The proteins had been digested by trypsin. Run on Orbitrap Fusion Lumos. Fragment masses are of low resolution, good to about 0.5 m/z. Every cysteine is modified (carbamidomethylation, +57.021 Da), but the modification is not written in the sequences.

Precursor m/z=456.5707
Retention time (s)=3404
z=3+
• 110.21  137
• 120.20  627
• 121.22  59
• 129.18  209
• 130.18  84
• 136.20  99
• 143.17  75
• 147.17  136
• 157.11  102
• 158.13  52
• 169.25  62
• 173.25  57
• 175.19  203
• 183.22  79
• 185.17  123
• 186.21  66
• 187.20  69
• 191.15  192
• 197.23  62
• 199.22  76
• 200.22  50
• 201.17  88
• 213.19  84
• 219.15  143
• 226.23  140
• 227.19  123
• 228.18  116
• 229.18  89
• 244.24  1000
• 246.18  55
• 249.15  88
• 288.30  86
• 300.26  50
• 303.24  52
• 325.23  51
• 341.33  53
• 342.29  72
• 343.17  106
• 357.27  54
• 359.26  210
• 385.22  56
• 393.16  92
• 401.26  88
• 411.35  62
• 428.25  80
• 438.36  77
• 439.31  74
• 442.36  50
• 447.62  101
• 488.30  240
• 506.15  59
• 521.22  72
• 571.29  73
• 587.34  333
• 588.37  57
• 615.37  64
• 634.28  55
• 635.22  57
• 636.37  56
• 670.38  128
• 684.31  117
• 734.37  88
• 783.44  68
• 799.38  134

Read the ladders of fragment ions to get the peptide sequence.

The precursor is at m/z 456.5707, its charge is 3+, and its neutral mass is 1366.690 Da.

Take water plus a proton (19.018) as the start and read the y series from the C-terminus:
y1 175.19: +156.17 = R
y2 288.30: +113.11 = L/I
y3 359.26: +70.96 = A
y4 488.30: +129.04 = E
y5 587.34: +99.04 = V
y6 734.37: +147.03 = a gap consistent with F, or M(+15.99)
Difference between MH+ and the last y ion: 633.33 = unidentified residues

The b ladder begins at 1.007 (a proton) and is read from the N-terminus:
b2 219.15: +218.14 = perhaps A + F, or A + M(+15.99), or M + S (order unknown)
b4 393.16: +174.01 = a gap consistent with S + S
b5 521.22: +128.06 = K/Q
b6 634.28: +113.06 = L/I

Together the steps give {218.14}{174.01}(K/Q)L{147.03}VEALR, with each open stretch written as its mass. L stands for leucine or isoleucine, which have the same mass.

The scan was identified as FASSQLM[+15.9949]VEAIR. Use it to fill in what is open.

- FA: calculated 218.106, observed 218.14
- SS: calculated 174.064, observed 174.01
- M[+15.9949]: calculated 147.035, observed 147.03
Calculated mass 1366.691 Da; observed 1366.690 Da.

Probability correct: 0.99
Peaks accounted for: 175.19 y1; 288.30 y2; 359.26 y3; 488.30 y4; 587.34 y5; 734.37 y6; 219.15 b2; 110.21 b2²⁺; 393.16 b4; 521.22 b5; 634.28 b6; 157.11 y1-H2O; 201.17 b2-H2O; 191.15 a2; 120.20 F immonium